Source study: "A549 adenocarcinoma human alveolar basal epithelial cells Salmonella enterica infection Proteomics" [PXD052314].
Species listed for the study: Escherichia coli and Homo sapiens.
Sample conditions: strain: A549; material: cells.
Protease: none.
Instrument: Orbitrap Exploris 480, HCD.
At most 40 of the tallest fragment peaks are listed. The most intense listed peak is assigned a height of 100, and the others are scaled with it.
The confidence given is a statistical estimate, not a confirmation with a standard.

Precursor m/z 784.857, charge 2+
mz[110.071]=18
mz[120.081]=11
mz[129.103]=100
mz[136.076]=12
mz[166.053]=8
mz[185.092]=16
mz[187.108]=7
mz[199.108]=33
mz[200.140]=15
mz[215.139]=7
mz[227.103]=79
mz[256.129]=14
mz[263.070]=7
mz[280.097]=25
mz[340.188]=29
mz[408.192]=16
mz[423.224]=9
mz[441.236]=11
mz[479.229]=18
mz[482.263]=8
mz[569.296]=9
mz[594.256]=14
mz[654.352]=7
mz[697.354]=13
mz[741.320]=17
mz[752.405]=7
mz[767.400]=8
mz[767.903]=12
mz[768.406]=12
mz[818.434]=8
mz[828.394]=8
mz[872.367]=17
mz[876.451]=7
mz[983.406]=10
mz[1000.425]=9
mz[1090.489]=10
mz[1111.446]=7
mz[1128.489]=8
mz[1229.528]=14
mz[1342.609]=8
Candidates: {"PELTQQMFDAKNM[+15.9949]": "almost certain, 99%"}
Mods: oxidation on M13
Theoretical neutral mass: 1567.7011 Da
Cleavages seen: 11 of 12
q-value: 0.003
Neutral mass: 1567.699 Da
Stretches of unproven order: P1-E2
Fragment assignments:
120.081 immonium F
166.053 y1
199.108 a2
200.140 AK internal
215.139 LT internal
227.103 b2
263.070 y2-NH3
280.097 y2
340.188 b3
408.192 y3
423.224 b4-H2O
441.236 b4
479.229 y4
569.296 b5
594.256 y5
697.354 b6
741.320 y6
828.394 b7
872.367 y7
983.406 y8-NH3
1000.425 y8
1090.489 b9
1111.446 y9-NH3
1128.489 y9
1229.528 y10
1342.609 y11